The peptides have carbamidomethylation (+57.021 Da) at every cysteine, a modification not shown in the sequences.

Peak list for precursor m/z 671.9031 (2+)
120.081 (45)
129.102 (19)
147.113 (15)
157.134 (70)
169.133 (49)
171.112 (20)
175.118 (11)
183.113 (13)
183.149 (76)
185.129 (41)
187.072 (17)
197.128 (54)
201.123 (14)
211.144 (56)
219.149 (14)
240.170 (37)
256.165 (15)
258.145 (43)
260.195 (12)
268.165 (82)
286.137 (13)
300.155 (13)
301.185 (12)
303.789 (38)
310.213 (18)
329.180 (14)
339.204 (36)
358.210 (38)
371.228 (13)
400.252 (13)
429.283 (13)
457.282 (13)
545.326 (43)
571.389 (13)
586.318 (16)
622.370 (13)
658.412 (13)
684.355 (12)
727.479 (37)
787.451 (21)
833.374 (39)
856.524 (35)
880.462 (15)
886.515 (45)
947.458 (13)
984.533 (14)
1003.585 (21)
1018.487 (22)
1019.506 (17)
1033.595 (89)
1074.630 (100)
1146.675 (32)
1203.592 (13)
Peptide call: VPLFVQ[Deamidated]IGEVIK
Reliability: firm, 99%
Next best: none close
Modified residues: deamidation on Q6 | Elemental formula: C65H107N13O17 | Calculated monoisotopic mass: 1341.7908 Da | Precursor error: +0.6 ppm | Cleavages seen: 10 of 11 | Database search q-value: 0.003 | Protein: Elongation factor P (efp, P0A6N6) | Position in protein: 164-175 | Organism: Escherichia coli | Precursor neutral mass: 1341.792 Da | Order not shown by the fragments: G8-E9
Labelled peaks:
y9: 1033.595
b2: 197.128
a2: 169.133
imm(F): 120.081
y8: 886.515
y5: 545.326
PLF internal: 358.210
y10: 1146.675
y7: 787.451
y1-H2O: 129.102
b3: 310.213
y1: 147.113
b9: 984.533
y11^2+: 622.370
b4: 457.282
a4: 429.283
Q[Deamidated]IG internal: 300.155
y6: 658.412
GEV internal: 286.137
y2: 260.195

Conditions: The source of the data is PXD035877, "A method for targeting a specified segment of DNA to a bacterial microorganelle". Sample organism: Escherichia coli. For digestion, trypsin was used. Fragmentation technique: HCD.